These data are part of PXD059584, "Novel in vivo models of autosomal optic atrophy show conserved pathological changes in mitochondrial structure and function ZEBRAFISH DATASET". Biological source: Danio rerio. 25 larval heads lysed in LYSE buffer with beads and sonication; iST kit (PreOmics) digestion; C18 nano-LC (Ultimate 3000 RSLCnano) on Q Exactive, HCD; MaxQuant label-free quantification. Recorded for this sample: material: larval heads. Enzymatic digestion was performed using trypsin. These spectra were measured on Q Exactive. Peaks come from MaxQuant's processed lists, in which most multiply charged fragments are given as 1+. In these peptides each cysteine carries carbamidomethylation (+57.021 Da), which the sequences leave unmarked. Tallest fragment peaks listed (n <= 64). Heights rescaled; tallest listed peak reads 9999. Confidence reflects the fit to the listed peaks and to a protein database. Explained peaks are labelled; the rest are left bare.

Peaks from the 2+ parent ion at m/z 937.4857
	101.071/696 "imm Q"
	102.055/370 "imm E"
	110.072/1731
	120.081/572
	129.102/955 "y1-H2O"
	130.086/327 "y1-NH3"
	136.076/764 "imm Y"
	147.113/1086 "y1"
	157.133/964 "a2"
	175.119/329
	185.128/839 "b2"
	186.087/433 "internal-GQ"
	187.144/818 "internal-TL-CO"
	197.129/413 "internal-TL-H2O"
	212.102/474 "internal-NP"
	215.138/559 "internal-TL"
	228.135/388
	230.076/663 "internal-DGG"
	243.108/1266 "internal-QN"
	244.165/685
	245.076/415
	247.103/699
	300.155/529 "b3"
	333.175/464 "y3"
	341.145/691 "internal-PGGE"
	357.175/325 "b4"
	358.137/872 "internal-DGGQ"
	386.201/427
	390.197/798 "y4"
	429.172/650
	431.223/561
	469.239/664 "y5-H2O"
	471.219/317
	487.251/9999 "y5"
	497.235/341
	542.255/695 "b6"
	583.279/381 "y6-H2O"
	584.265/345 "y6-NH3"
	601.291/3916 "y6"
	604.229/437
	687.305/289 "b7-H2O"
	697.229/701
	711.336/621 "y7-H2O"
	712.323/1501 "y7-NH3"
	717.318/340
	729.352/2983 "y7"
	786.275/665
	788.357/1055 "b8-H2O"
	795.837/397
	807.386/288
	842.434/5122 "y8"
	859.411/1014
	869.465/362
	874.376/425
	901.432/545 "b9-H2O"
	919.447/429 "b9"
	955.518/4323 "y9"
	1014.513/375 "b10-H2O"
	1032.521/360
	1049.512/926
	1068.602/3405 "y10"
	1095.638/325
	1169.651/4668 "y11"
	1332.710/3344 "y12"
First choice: LADGGQYTLLLQNPGGEK
Assignment confidence: 99%
Elemental formula: C82H132N22O28
Calculated monoisotopic mass: 1872.9581 Da
Mass error: -0.7 ppm
Bonds covered: 14 of 17
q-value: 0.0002
Protein: Titin isoform X1 (ttn.1, A0AC58GHJ4)
Location: 16933-16950
Neutral mass: 1872.957 Da
Order taken from the database: L1-A2, G5-Q6, G16-E17